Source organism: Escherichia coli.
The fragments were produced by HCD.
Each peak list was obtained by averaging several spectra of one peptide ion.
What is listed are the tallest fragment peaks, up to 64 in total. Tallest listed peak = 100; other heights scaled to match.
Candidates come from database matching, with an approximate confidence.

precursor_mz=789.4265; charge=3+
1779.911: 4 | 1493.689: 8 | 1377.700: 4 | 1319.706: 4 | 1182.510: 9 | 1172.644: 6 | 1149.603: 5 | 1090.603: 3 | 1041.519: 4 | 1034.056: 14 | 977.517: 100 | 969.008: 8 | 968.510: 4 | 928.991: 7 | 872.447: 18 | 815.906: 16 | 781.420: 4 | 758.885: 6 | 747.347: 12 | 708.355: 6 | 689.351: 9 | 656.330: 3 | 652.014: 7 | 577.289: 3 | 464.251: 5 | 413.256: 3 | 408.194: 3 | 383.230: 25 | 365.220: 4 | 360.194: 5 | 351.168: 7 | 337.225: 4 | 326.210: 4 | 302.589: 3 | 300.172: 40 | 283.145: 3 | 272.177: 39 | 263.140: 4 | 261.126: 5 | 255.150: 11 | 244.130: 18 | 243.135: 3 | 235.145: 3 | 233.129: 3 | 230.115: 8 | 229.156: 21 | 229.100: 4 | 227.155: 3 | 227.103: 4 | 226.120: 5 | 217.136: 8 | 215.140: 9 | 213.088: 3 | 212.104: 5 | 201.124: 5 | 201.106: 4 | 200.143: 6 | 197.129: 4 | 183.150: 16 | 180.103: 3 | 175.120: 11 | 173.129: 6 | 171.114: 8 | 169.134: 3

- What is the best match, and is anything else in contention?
  WLIPLLNTTQQPALAEMRDR
Confidence: firm, 99%
Also possible: n/a

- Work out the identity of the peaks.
  - y1, 175.120
- int. TQ-H2O, 212.104
- int. QP, 226.120
- int. TQ, 230.115
- a2, 272.177
- b2, 300.172
- b3, 413.256
- y4, 577.289
- y17³⁺, 652.014
- y12²⁺, 708.355
- y13²⁺, 758.885
- y14²⁺, 815.906
- y15²⁺, 872.447
- y16²⁺, 928.991
- y17-H2O²⁺, 968.510
- y17-NH3²⁺, 969.008
- y17²⁺, 977.517
- y18²⁺, 1034.056
- y9-NH3, 1041.519
- y19²⁺, 1090.603